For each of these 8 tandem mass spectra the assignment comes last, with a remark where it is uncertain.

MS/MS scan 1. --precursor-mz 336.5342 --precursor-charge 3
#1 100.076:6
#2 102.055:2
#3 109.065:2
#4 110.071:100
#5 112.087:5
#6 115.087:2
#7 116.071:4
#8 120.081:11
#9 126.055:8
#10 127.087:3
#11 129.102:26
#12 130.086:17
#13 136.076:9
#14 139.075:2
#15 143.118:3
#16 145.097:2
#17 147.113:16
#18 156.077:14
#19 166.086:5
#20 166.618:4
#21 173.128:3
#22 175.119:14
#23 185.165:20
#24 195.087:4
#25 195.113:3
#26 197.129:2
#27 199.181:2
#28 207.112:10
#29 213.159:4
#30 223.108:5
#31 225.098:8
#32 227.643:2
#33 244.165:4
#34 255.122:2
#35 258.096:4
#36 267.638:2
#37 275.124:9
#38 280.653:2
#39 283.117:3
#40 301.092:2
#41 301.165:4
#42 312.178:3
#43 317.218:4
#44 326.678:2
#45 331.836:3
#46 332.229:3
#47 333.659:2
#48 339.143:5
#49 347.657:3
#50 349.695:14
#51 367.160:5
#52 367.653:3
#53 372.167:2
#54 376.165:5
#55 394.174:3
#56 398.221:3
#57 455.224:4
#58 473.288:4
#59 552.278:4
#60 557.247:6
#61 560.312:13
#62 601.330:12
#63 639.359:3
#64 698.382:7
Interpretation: IVPPPGDGKK - high, 99%
PTMs: none; Theoretical neutral mass: 1006.5811 Da; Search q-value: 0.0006; Precursor neutral mass: 1006.581 Da
Peak identities:
#1 100.076:6 (none)
#2 102.055:2 (none)
#3 109.065:2 (none)
#4 110.071:100 (none)
#5 112.087:5 (none)
#6 115.087:2 (none)
#7 116.071:4 (none)
#8 120.081:11 (none)
#9 126.055:8 (none)
#10 127.087:3 (none)
#11 129.102:26 (y1-H2O)
#12 130.086:17 (y1-NH3)
#13 136.076:9 (none)
#14 139.075:2 (none)
#15 143.118:3 (none)
#16 145.097:2 (none)
#17 147.113:16 (y1)
#18 156.077:14 (none)
#19 166.086:5 (none)
#20 166.618:4 (y3(2+))
#21 173.128:3 (none)
#22 175.119:14 (none)
#23 185.165:20 (a2)
#24 195.087:4 (none)
#25 195.113:3 (none)
#26 197.129:2 (none)
#27 199.181:2 (none)
#28 207.112:10 (none)
#29 213.159:4 (b2)
#30 223.108:5 (none)
#31 225.098:8 (none)
#32 227.643:2 (none)
#33 244.165:4 (none)
#34 255.122:2 (none)
#35 258.096:4 (none)
#36 267.638:2 (none)
#37 275.124:9 (none)
#38 280.653:2 (none)
#39 283.117:3 (none)
#40 301.092:2 (none)
#41 301.165:4 (y6(2+))
#42 312.178:3 (none)
#43 317.218:4 (none)
#44 326.678:2 (none)
#45 331.836:3 (none)
#46 332.229:3 (y3)
#47 333.659:2 (none)
#48 339.143:5 (none)
#49 347.657:3 (none)
#50 349.695:14 (y7(2+))
#51 367.160:5 (int(PPGD))
#52 367.653:3 (none)
#53 372.167:2 (none)
#54 376.165:5 (none)
#55 394.174:3 (none)
#56 398.221:3 (y8(2+))
#57 455.224:4 (int(PGDGK))
#58 473.288:4 (none)
#59 552.278:4 (int(PPGDGK))
#60 557.247:6 (none)
#61 560.312:13 (none)
#62 601.330:12 (y6)
#63 639.359:3 (none)
#64 698.382:7 (y7)

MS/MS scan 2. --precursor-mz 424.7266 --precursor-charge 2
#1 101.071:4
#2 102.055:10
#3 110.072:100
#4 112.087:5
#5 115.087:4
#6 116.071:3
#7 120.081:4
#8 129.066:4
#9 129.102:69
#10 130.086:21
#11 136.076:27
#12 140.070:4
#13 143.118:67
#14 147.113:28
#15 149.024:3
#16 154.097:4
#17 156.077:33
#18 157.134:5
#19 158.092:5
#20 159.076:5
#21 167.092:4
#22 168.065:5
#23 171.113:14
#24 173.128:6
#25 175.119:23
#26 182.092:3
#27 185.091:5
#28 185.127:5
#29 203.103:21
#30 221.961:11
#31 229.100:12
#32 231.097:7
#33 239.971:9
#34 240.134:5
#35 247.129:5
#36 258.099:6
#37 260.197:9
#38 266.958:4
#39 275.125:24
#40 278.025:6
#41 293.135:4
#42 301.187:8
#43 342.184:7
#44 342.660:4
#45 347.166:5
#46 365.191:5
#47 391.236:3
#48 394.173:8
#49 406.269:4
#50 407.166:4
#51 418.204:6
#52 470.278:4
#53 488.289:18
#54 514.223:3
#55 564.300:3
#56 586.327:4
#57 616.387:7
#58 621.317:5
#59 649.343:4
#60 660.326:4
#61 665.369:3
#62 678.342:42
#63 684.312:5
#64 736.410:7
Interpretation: GLGGSGSSVK - fairly high, 90%
PTMs: none; Theoretical neutral mass: 847.4399 Da; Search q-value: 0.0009; Precursor neutral mass: 847.439 Da
Peak identities:
#1 101.071:4 (none)
#2 102.055:10 (none)
#3 110.072:100 (none)
#4 112.087:5 (none)
#5 115.087:4 (none)
#6 116.071:3 (none)
#7 120.081:4 (none)
#8 129.066:4 (none)
#9 129.102:69 (y1-H2O)
#10 130.086:21 (y1-NH3)
#11 136.076:27 (none)
#12 140.070:4 (none)
#13 143.118:67 (a2)
#14 147.113:28 (y1)
#15 149.024:3 (none)
#16 154.097:4 (none)
#17 156.077:33 (none)
#18 157.134:5 (none)
#19 158.092:5 (none)
#20 159.076:5 (none)
#21 167.092:4 (none)
#22 168.065:5 (none)
#23 171.113:14 (b2)
#24 173.128:6 (none)
#25 175.119:23 (none)
#26 182.092:3 (none)
#27 185.091:5 (none)
#28 185.127:5 (none)
#29 203.103:21 (none)
#30 221.961:11 (none)
#31 229.100:12 (none)
#32 231.097:7 (none)
#33 239.971:9 (none)
#34 240.134:5 (none)
#35 247.129:5 (none)
#36 258.099:6 (none)
#37 260.197:9 (none)
#38 266.958:4 (none)
#39 275.125:24 (none)
#40 278.025:6 (none)
#41 293.135:4 (none)
#42 301.187:8 (none)
#43 342.184:7 (none)
#44 342.660:4 (none)
#45 347.166:5 (none)
#46 365.191:5 (none)
#47 391.236:3 (none)
#48 394.173:8 (none)
#49 406.269:4 (none)
#50 407.166:4 (none)
#51 418.204:6 (none)
#52 470.278:4 (none)
#53 488.289:18 (none)
#54 514.223:3 (none)
#55 564.300:3 (y6)
#56 586.327:4 (none)
#57 616.387:7 (none)
#58 621.317:5 (y7)
#59 649.343:4 (none)
#60 660.326:4 (y8-H2O)
#61 665.369:3 (none)
#62 678.342:42 (y8)
#63 684.312:5 (none)
#64 736.410:7 (none)

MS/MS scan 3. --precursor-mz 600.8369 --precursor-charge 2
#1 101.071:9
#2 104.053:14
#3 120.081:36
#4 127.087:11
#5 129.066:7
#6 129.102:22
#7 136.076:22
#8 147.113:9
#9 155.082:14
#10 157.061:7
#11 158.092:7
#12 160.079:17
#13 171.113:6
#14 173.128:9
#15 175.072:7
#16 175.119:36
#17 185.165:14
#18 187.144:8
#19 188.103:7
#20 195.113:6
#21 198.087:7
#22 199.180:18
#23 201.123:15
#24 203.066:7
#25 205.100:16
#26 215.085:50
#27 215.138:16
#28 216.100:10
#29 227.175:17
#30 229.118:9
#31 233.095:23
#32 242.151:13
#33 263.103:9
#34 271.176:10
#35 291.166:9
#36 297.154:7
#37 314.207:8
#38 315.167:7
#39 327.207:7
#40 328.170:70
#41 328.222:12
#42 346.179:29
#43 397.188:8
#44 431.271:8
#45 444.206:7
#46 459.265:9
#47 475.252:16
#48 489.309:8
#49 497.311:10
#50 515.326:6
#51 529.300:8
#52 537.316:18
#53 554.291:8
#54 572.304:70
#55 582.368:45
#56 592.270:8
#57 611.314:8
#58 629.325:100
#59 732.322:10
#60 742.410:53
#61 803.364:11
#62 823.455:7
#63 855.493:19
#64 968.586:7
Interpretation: MTLLLGPPSSGK - medium, 65%; or MTLILGPPSSGK - very low, 30%
Precursor neutral mass: 1199.659 Da
Peak identities for the first candidate:
#1 101.071:9 (none)
#2 104.053:14 (Imm-M)
#3 120.081:36 (none)
#4 127.087:11 (int(GP-CO))
#5 129.066:7 (none)
#6 129.102:22 (y1-H2O)
#7 136.076:22 (none)
#8 147.113:9 (y1)
#9 155.082:14 (int(GP))
#10 157.061:7 (int(SS-H2O))
#11 158.092:7 (none)
#12 160.079:17 (none)
#13 171.113:6 (int(LG))
#14 173.128:9 (none)
#15 175.072:7 (int(SS))
#16 175.119:36 (none)
#17 185.165:14 (none)
#18 187.144:8 (int(TL-CO))
#19 188.103:7 (none)
#20 195.113:6 (int(PP))
#21 198.087:7 (none)
#22 199.180:18 (int(LL-CO))
#23 201.123:15 (none)
#24 203.066:7 (none)
#25 205.100:16 (a2)
#26 215.085:50 (b2-H2O)
#27 215.138:16 (int(TL))
#28 216.100:10 (none)
#29 227.175:17 (int(LL))
#30 229.118:9 (none)
#31 233.095:23 (b2)
#32 242.151:13 (none)
#33 263.103:9 (none)
#34 271.176:10 (none)
#35 291.166:9 (y3)
#36 297.154:7 (none)
#37 314.207:8 (none)
#38 315.167:7 (y7(2+))
#39 327.207:7 (none)
#40 328.170:70 (b3-H2O)
#41 328.222:12 (int(TLL))
#42 346.179:29 (b3)
#43 397.188:8 (none)
#44 431.271:8 (a4)
#45 444.206:7 (none)
#46 459.265:9 (b4)
#47 475.252:16 (y5)
#48 489.309:8 (none)
#49 497.311:10 (none)
#50 515.326:6 (none)
#51 529.300:8 (none)
#52 537.316:18 (none)
#53 554.291:8 (y6-H2O)
#54 572.304:70 (y6)
#55 582.368:45 (none)
#56 592.270:8 (none)
#57 611.314:8 (y7-H2O)
#58 629.325:100 (y7)
#59 732.322:10 (none)
#60 742.410:53 (y8)
#61 803.364:11 (none)
#62 823.455:7 (none)
#63 855.493:19 (y9)
#64 968.586:7 (y10)

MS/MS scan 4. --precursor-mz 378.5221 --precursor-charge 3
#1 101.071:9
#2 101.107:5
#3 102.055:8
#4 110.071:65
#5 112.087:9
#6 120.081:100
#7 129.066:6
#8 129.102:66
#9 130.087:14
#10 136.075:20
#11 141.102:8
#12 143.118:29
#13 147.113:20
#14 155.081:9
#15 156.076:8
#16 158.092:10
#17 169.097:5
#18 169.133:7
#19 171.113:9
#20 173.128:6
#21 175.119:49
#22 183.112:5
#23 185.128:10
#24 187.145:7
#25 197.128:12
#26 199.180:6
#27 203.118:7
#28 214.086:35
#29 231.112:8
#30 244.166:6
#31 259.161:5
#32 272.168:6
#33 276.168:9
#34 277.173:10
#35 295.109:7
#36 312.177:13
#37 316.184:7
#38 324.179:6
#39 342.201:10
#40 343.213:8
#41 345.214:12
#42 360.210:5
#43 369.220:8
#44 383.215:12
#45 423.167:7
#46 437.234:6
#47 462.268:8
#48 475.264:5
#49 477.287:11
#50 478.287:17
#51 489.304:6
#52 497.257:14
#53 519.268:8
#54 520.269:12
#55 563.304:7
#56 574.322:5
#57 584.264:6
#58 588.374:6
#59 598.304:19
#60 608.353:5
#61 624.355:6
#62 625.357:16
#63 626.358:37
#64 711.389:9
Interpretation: FM[Oxidation]QLTNAHR - high, 99%
PTMs: oxidation on M2; Theoretical neutral mass: 1132.5448 Da; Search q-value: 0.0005; Precursor neutral mass: 1132.544 Da
Peak identities:
#1 101.071:9 (Imm-Q)
#2 101.107:5 (none)
#3 102.055:8 (none)
#4 110.071:65 (Imm-H)
#5 112.087:9 (Imm-R-NH3)
#6 120.081:100 (Imm-F)
#7 129.066:6 (none)
#8 129.102:66 (none)
#9 130.087:14 (none)
#10 136.075:20 (none)
#11 141.102:8 (none)
#12 143.118:29 (none)
#13 147.113:20 (none)
#14 155.081:9 (none)
#15 156.076:8 (none)
#16 158.092:10 (y1-NH3)
#17 169.097:5 (none)
#18 169.133:7 (none)
#19 171.113:9 (none)
#20 173.128:6 (none)
#21 175.119:49 (y1)
#22 183.112:5 (none)
#23 185.128:10 (none)
#24 187.145:7 (none)
#25 197.128:12 (none)
#26 199.180:6 (none)
#27 203.118:7 (none)
#28 214.086:35 (none)
#29 231.112:8 (b2-CH4SO)
#30 244.166:6 (none)
#31 259.161:5 (none)
#32 272.168:6 (none)
#33 276.168:9 (none)
#34 277.173:10 (none)
#35 295.109:7 (b2)
#36 312.177:13 (y2)
#37 316.184:7 (none)
#38 324.179:6 (none)
#39 342.201:10 (none)
#40 343.213:8 (none)
#41 345.214:12 (none)
#42 360.210:5 (none)
#43 369.220:8 (none)
#44 383.215:12 (y3)
#45 423.167:7 (b3)
#46 437.234:6 (none)
#47 462.268:8 (none)
#48 475.264:5 (none)
#49 477.287:11 (none)
#50 478.287:17 (none)
#51 489.304:6 (none)
#52 497.257:14 (y4)
#53 519.268:8 (none)
#54 520.269:12 (none)
#55 563.304:7 (none)
#56 574.322:5 (none)
#57 584.264:6 (none)
#58 588.374:6 (none)
#59 598.304:19 (y5)
#60 608.353:5 (none)
#61 624.355:6 (none)
#62 625.357:16 (none)
#63 626.358:37 (none)
#64 711.389:9 (y6)

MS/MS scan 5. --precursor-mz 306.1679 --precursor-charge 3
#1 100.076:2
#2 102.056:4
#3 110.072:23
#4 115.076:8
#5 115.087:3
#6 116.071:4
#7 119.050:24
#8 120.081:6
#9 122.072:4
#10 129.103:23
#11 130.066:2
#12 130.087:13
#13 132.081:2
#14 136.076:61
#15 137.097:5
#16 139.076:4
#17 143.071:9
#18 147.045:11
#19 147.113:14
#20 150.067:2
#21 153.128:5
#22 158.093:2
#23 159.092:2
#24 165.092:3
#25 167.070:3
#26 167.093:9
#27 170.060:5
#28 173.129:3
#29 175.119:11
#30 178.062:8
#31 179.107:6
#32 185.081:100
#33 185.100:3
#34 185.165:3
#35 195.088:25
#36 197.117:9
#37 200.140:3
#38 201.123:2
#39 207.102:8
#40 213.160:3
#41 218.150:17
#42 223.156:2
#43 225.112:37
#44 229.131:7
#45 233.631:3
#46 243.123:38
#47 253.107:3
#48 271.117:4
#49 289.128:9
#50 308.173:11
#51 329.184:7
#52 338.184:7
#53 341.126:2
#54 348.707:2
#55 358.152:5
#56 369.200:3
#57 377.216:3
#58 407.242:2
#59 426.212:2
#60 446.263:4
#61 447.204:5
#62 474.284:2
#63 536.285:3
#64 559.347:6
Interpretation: YGHLVEAK - high, 99%
PTMs: none; Theoretical neutral mass: 915.4814 Da; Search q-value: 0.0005; Precursor neutral mass: 915.482 Da
Peak identities:
#1 100.076:2 (none)
#2 102.056:4 (Imm-E)
#3 110.072:23 (Imm-H)
#4 115.076:8 (none)
#5 115.087:3 (none)
#6 116.071:4 (none)
#7 119.050:24 (none)
#8 120.081:6 (none)
#9 122.072:4 (none)
#10 129.103:23 (y1-H2O)
#11 130.066:2 (none)
#12 130.087:13 (y1-NH3)
#13 132.081:2 (none)
#14 136.076:61 (Imm-Y)
#15 137.097:5 (none)
#16 139.076:4 (none)
#17 143.071:9 (none)
#18 147.045:11 (none)
#19 147.113:14 (y1)
#20 150.067:2 (none)
#21 153.128:5 (none)
#22 158.093:2 (none)
#23 159.092:2 (none)
#24 165.092:3 (none)
#25 167.070:3 (none)
#26 167.093:9 (none)
#27 170.060:5 (none)
#28 173.129:3 (none)
#29 175.119:11 (none)
#30 178.062:8 (none)
#31 179.107:6 (none)
#32 185.081:100 (none)
#33 185.100:3 (none)
#34 185.165:3 (none)
#35 195.088:25 (none)
#36 197.117:9 (none)
#37 200.140:3 (y2-H2O)
#38 201.123:2 (y2-NH3)
#39 207.102:8 (none)
#40 213.160:3 (none)
#41 218.150:17 (y2)
#42 223.156:2 (none)
#43 225.112:37 (none)
#44 229.131:7 (none)
#45 233.631:3 (none)
#46 243.123:38 (none)
#47 253.107:3 (none)
#48 271.117:4 (none)
#49 289.128:9 (none)
#50 308.173:11 (int(GHL))
#51 329.184:7 (y3-H2O)
#52 338.184:7 (none)
#53 341.126:2 (none)
#54 348.707:2 (y6(2+))
#55 358.152:5 (b3)
#56 369.200:3 (none)
#57 377.216:3 (y7(2+))
#58 407.242:2 (int(GHLV))
#59 426.212:2 (none)
#60 446.263:4 (y4)
#61 447.204:5 (none)
#62 474.284:2 (none)
#63 536.285:3 (none)
#64 559.347:6 (y5)

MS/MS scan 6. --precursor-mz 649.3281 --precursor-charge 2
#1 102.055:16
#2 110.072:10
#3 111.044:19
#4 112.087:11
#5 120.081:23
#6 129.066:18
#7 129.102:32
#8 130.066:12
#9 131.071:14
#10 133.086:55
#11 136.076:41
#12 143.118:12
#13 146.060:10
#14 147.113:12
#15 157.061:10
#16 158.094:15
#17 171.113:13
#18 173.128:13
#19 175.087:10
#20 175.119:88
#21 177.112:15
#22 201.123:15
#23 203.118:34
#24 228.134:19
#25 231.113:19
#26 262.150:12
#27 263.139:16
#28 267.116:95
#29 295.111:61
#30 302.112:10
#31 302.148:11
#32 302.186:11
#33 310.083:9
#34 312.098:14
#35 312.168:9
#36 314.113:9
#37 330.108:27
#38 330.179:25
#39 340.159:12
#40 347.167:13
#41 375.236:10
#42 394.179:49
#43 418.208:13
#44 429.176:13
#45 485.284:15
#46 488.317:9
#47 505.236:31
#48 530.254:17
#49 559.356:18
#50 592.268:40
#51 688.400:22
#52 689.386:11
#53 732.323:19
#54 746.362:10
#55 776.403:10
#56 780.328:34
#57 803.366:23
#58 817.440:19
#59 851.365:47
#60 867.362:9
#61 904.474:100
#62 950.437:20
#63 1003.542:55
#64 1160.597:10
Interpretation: M[Oxidation]FVSEEALLSR - high, 99%
PTMs: oxidation on M1; Theoretical neutral mass: 1296.6384 Da; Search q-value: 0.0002; From protein: Alanine-tRNA ligase (At2g45060, Q94AZ5); Position in protein: 151-161; Precursor neutral mass: 1296.642 Da
Peak identities:
#1 102.055:16 (Imm-E)
#2 110.072:10 (none)
#3 111.044:19 (none)
#4 112.087:11 (Imm-R-NH3)
#5 120.081:23 (Imm-F)
#6 129.066:18 (none)
#7 129.102:32 (none)
#8 130.066:12 (none)
#9 131.071:14 (none)
#10 133.086:55 (none)
#11 136.076:41 (none)
#12 143.118:12 (none)
#13 146.060:10 (none)
#14 147.113:12 (none)
#15 157.061:10 (none)
#16 158.094:15 (y1-NH3)
#17 171.113:13 (none)
#18 173.128:13 (none)
#19 175.087:10 (none)
#20 175.119:88 (y1)
#21 177.112:15 (none)
#22 201.123:15 (none)
#23 203.118:34 (none)
#24 228.134:19 (none)
#25 231.113:19 (b2-CH4SO)
#26 262.150:12 (y2)
#27 263.139:16 (none)
#28 267.116:95 (a2)
#29 295.111:61 (b2)
#30 302.112:10 (none)
#31 302.148:11 (none)
#32 302.186:11 (none)
#33 310.083:9 (none)
#34 312.098:14 (none)
#35 312.168:9 (none)
#36 314.113:9 (none)
#37 330.108:27 (none)
#38 330.179:25 (b3-CH4SO)
#39 340.159:12 (none)
#40 347.167:13 (none)
#41 375.236:10 (y3)
#42 394.179:49 (b3)
#43 418.208:13 (none)
#44 429.176:13 (none)
#45 485.284:15 (none)
#46 488.317:9 (y4)
#47 505.236:31 (none)
#48 530.254:17 (none)
#49 559.356:18 (y5)
#50 592.268:40 (none)
#51 688.400:22 (y6)
#52 689.386:11 (none)
#53 732.323:19 (none)
#54 746.362:10 (none)
#55 776.403:10 (none)
#56 780.328:34 (none)
#57 803.366:23 (none)
#58 817.440:19 (y7)
#59 851.365:47 (none)
#60 867.362:9 (none)
#61 904.474:100 (y8)
#62 950.437:20 (none)
#63 1003.542:55 (y9)
#64 1160.597:10 (none)

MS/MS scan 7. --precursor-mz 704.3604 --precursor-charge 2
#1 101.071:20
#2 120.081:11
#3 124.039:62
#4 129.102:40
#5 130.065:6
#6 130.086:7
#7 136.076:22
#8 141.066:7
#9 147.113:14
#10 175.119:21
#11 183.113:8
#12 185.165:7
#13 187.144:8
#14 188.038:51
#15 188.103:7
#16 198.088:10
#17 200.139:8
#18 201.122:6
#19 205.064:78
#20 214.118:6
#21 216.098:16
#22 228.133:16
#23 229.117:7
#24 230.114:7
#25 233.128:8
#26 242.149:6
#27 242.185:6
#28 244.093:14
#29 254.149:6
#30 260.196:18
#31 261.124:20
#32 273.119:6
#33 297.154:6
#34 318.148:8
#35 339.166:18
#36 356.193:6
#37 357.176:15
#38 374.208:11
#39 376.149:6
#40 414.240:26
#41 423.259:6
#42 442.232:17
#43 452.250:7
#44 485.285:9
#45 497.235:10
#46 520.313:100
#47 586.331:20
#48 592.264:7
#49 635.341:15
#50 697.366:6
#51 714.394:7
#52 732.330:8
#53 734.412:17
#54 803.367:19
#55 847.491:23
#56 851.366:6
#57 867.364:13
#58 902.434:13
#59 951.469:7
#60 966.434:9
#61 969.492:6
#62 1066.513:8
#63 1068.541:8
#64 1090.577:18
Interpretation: GM[Oxidation]LDQIVDPYLK - high, 99%
PTMs: oxidation on M2; Theoretical neutral mass: 1406.7116 Da; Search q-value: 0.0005; Precursor neutral mass: 1406.706 Da
Peak identities:
#1 101.071:20 (Imm-Q)
#2 120.081:11 (none)
#3 124.039:62 (none)
#4 129.102:40 (y1-H2O)
#5 130.065:6 (none)
#6 130.086:7 (y1-NH3)
#7 136.076:22 (Imm-Y)
#8 141.066:7 (b2-CH4SO)
#9 147.113:14 (y1)
#10 175.119:21 (none)
#11 183.113:8 (none)
#12 185.165:7 (none)
#13 187.144:8 (none)
#14 188.038:51 (none)
#15 188.103:7 (none)
#16 198.088:10 (none)
#17 200.139:8 (none)
#18 201.122:6 (none)
#19 205.064:78 (b2)
#20 214.118:6 (none)
#21 216.098:16 (none)
#22 228.133:16 (none)
#23 229.117:7 (none)
#24 230.114:7 (none)
#25 233.128:8 (none)
#26 242.149:6 (none)
#27 242.185:6 (y2-H2O)
#28 244.093:14 (none)
#29 254.149:6 (b3-CH4SO)
#30 260.196:18 (y2)
#31 261.124:20 (none)
#32 273.119:6 (none)
#33 297.154:6 (none)
#34 318.148:8 (b3)
#35 339.166:18 (none)
#36 356.193:6 (none)
#37 357.176:15 (int(LDQ))
#38 374.208:11 (int(PYL))
#39 376.149:6 (int(DPY))
#40 414.240:26 (none)
#41 423.259:6 (y3)
#42 442.232:17 (none)
#43 452.250:7 (none)
#44 485.285:9 (none)
#45 497.235:10 (b5-CH4SO)
#46 520.313:100 (y4)
#47 586.331:20 (none)
#48 592.264:7 (none)
#49 635.341:15 (y5)
#50 697.366:6 (none)
#51 714.394:7 (none)
#52 732.330:8 (none)
#53 734.412:17 (y6)
#54 803.367:19 (none)
#55 847.491:23 (y7)
#56 851.366:6 (none)
#57 867.364:13 (none)
#58 902.434:13 (none)
#59 951.469:7 (none)
#60 966.434:9 (none)
#61 969.492:6 (none)
#62 1066.513:8 (none)
#63 1068.541:8 (none)
#64 1090.577:18 (y9)

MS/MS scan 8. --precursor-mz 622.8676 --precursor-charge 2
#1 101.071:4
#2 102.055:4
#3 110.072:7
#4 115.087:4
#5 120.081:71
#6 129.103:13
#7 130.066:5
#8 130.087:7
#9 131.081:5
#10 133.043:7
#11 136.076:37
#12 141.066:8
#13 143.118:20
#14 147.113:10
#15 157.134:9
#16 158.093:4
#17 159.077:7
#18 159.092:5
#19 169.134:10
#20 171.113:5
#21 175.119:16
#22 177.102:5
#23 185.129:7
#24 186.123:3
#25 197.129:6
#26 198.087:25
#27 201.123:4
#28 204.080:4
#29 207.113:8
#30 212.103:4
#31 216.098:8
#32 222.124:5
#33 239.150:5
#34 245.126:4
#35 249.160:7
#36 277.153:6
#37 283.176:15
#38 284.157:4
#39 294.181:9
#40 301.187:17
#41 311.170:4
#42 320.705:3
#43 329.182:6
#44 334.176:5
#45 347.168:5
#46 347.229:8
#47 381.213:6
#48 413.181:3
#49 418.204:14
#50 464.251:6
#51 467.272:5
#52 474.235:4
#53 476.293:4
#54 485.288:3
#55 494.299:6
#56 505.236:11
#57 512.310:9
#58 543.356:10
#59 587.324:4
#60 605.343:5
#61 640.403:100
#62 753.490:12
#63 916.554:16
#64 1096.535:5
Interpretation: GTGIYLPPVSLK - high, 99%
PTMs: none; Theoretical neutral mass: 1243.7176 Da; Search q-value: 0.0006; Precursor neutral mass: 1243.721 Da
Peak identities:
#1 101.071:4 (none)
#2 102.055:4 (none)
#3 110.072:7 (none)
#4 115.087:4 (none)
#5 120.081:71 (none)
#6 129.103:13 (y1-H2O)
#7 130.066:5 (none)
#8 130.087:7 (y1-NH3)
#9 131.081:5 (a2)
#10 133.043:7 (none)
#11 136.076:37 (Imm-Y)
#12 141.066:8 (b2-H2O)
#13 143.118:20 (int(GI-CO))
#14 147.113:10 (y1)
#15 157.134:9 (none)
#16 158.093:4 (none)
#17 159.077:7 (b2)
#18 159.092:5 (none)
#19 169.134:10 (int(PV-CO))
#20 171.113:5 (int(GI))
#21 175.119:16 (none)
#22 177.102:5 (none)
#23 185.129:7 (none)
#24 186.123:3 (none)
#25 197.129:6 (int(PV))
#26 198.087:25 (b3-H2O)
#27 201.123:4 (int(SL))
#28 204.080:4 (none)
#29 207.113:8 (none)
#30 212.103:4 (none)
#31 216.098:8 (b3)
#32 222.124:5 (none)
#33 239.150:5 (none)
#34 245.126:4 (none)
#35 249.160:7 (int(IY-CO))
#36 277.153:6 (int(IY))
#37 283.176:15 (none)
#38 284.157:4 (none)
#39 294.181:9 (int(PPV))
#40 301.187:17 (a4)
#41 311.170:4 (b4-H2O)
#42 320.705:3 (y6(2+))
#43 329.182:6 (b4)
#44 334.176:5 (int(GIY))
#45 347.168:5 (none)
#46 347.229:8 (y3)
#47 381.213:6 (int(PPVS))
#48 413.181:3 (none)
#49 418.204:14 (none)
#50 464.251:6 (none)
#51 467.272:5 (none)
#52 474.235:4 (b5-H2O)
#53 476.293:4 (none)
#54 485.288:3 (none)
#55 494.299:6 (int(PPVSL))
#56 505.236:11 (none)
#57 512.310:9 (none)
#58 543.356:10 (y5)
#59 587.324:4 (b6-H2O)
#60 605.343:5 (none)
#61 640.403:100 (y6)
#62 753.490:12 (y7)
#63 916.554:16 (y8)
#64 1096.535:5 (none)

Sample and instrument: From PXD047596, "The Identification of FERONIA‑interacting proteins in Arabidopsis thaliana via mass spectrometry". This one is from Arabidopsis thaliana. Proteins were cut into peptides with trypsin. Which instrument and fragmentation? Q Exactive HF-X and HCD.